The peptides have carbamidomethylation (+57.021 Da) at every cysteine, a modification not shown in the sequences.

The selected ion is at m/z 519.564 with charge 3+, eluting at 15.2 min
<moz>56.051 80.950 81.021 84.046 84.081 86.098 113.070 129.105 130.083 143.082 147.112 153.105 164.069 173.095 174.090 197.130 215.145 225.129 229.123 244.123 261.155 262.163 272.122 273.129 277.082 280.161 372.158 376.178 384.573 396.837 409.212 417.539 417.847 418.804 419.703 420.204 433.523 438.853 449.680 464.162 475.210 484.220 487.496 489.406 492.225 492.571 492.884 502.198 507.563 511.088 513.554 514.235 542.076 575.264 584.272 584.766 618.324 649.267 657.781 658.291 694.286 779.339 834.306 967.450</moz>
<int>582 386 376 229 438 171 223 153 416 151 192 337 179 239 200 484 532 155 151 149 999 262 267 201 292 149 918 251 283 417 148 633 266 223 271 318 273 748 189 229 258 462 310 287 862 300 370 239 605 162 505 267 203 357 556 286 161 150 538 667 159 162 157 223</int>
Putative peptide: EIM[+15.9949]EAEGYNKDNK - probable
PTMs: oxidation on M3 | Backbone bonds with an ion: 8 of 12 | Protein match: ABC transporter substrate-binding protein (dppA, I3R0P6) | Position in protein: 424-436 | Observed mass: 1555.670 Da
Identified fragments:
  261.155 y2
  372.158 b3-H2O
  584.272 y10++
  657.781 y11++
  513.554 p-H2O+++
  484.220 y8++
  84.081 imm(K-NH3)
  130.083 y1-NH3
  575.264 y10-H2O++
  419.703 y7++
  376.178 y3
  967.450 y8
  147.112 y1
  86.098 imm(L/I)
  618.324 y5
  649.267 y11-NH3++
  244.123 y2-NH3

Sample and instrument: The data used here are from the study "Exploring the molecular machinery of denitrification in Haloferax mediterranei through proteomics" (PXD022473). Organism: Haloferax mediterranei ATCC 33500. Recorded for this sample: strain: R-4 (ATCC 33500); material: membrane fraction (detergent micelles); genotype: wild type; treatment: anaerobic with 50 mM nitrate (denitrifying); time: 6 days anaerobic incubation; medium: 20% salt water with 0.5% yeast extract; extract: Triton X-100 solubilised membrane proteins; method: reversed-phase peptide LC, positive ESI QTOF, Auto MS/MS. Enzyme used for proteolysis: trypsin. Fragmented using CID.